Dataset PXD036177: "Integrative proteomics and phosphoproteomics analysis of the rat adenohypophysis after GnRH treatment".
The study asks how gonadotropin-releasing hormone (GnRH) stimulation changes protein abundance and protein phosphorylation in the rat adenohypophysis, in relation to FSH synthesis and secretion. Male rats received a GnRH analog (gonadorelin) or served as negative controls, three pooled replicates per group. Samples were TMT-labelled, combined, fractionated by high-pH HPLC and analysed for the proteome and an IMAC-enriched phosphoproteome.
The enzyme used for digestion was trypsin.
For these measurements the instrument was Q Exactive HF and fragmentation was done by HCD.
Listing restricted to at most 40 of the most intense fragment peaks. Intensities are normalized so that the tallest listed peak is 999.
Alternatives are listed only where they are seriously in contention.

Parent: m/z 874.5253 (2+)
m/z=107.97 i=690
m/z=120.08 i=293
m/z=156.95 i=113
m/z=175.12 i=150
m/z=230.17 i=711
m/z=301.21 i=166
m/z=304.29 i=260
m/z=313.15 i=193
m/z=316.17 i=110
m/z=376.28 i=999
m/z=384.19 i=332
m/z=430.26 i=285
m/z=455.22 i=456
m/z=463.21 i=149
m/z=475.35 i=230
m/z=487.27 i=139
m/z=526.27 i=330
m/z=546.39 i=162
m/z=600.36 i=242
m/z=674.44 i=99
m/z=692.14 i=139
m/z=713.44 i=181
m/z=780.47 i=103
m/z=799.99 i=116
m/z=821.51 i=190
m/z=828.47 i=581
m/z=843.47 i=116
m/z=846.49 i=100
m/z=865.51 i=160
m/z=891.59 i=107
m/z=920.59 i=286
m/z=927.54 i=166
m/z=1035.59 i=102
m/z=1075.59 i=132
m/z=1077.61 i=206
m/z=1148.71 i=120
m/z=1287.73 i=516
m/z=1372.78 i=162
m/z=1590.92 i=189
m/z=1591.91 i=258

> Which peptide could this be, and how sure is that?
[TMT6plex]-AEGLLDVFQAVK[TMT6plex]
Certainty: 99%

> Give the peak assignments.
120.08  imm. F
230.17  whole tag
301.21  b1
376.28  y1
430.26  b2
475.35  y2
487.27  b3
546.39  y3
600.36  b4
674.44  y4
713.44  b5
821.51  y5
828.47  b6
865.51  precursor-18(2+)
920.59  y6
927.54  b7
1035.59  y7
1148.71  y8
1372.78  b11

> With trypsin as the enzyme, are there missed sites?
It has none.

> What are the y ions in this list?
y1, y2, y3, y4, y5, y6, y7 and y8.